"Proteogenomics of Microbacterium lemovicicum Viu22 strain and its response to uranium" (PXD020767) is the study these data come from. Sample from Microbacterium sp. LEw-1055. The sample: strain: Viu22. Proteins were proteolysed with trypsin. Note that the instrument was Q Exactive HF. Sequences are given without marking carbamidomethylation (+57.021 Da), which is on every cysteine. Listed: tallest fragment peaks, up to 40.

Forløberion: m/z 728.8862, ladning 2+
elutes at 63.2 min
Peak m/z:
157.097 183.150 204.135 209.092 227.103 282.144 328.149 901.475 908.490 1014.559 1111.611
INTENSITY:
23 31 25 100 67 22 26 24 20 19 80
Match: (ac)-TTTPIDLTRPDGK (0.90)
PTMs: acetylation on the N-terminus
Molecular formula: C62H105N17O23
Theoretical neutral mass: 1455.7569 Da
Precursor mass error: +0.6 ppm
Backbone bonds with an ion: 4 of 12
Measured neutral mass: 1455.758 Da
Stretches of unproven order: T1-T3, D6-D11, G12-K13
Identified fragments: {"y2": 204.135, "b2-H2O": 227.103, "b3-H2O": 328.149, "y8": 901.475, "y9": 1014.559, "y10": 1111.611}